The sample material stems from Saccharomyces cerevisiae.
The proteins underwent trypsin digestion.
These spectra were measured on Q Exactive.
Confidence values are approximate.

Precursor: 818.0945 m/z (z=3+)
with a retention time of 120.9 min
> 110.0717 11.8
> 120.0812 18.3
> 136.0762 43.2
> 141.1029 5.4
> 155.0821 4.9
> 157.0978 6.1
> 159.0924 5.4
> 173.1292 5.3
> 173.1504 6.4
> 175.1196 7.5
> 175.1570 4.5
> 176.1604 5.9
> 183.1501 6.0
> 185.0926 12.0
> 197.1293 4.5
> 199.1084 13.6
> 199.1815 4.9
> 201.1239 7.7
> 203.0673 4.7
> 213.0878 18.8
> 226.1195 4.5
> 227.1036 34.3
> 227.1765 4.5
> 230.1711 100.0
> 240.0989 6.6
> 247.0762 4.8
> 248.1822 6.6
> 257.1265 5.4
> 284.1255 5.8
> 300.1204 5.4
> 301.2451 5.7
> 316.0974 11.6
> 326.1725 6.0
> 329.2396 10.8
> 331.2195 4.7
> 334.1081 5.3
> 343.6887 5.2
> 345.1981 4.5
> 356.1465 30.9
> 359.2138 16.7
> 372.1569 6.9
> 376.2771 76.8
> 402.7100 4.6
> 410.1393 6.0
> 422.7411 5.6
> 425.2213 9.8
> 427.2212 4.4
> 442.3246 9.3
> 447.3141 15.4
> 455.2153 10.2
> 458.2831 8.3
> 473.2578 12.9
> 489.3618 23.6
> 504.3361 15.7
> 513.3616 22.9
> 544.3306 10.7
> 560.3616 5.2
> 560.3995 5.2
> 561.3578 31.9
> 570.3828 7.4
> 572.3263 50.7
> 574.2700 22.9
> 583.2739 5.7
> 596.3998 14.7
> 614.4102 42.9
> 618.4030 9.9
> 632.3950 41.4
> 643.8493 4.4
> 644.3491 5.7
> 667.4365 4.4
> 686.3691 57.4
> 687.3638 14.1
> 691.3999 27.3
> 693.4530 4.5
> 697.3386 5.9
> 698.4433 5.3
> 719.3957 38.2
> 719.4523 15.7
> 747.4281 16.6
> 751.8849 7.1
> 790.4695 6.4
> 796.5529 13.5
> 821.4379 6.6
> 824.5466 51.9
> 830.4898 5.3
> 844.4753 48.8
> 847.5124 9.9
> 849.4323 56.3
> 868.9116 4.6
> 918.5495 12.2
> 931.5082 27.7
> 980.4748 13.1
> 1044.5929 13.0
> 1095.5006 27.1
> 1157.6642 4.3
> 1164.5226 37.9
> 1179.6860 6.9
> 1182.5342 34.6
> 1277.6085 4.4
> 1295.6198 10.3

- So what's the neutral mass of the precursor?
  Result 2451.262 Da; calc: (m/z − 1.00728) × 3.

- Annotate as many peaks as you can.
  376.28 [y1 +K(tmt)], 447.31 [y2 +A], 504.34 [y3 +G], 561.36 [y4 +G], 632.40 [y5 +A], 747.43 [y6 +D], 844.48 [y7 +P], 422.74 [y7^2+], 931.51 [y8 +S], 1044.59 [y9 +I], 359.21 [b1 +(tmt)-E], 473.26 [b2 +N], 572.33 [b3 +V], 686.37 [b4 +N], 849.43 [b5 +Y], 980.47 [b6 +M], 1095.50 [b7 +D], 1182.53 [b8 +S], 1295.62 [b9 +I], 1164.52 [b8-18], 1277.61 [b9-18], 331.22 [a1], 544.33 [a3], 821.44 [a5], 157.10 [internal SP-28], 173.13 [internal SI-28], 185.09 [internal SP], 199.18 [internal II-28], 201.12 [internal SI], 203.07 [internal DS], 213.09 [internal PD], 227.18 [internal II], 247.08 [internal MD], 257.13 [internal AGGA], 284.13 [internal PDA], 300.12 [internal SPD], 316.10 [internal MDS-18], 334.11 [internal MDS], 410.14 [internal YMD], 136.08 [imm(Y)], 230.17 [intact tag]

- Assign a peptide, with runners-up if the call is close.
  (tmt)-ENVNYMDSIIISPDAGGAK(tmt) (firm)

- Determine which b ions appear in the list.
  b1, b2, b3, b4, b5, b6, b7, b8 and b9.

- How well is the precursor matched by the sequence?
  Theoretical m/z 818.0980; mass error -4.3 ppm.

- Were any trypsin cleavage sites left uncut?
  No missed cleavages.

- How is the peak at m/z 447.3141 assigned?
  The peak at m/z 447.3141 is assigned to y2, which represents the last 2 residues (AK), charge 1+.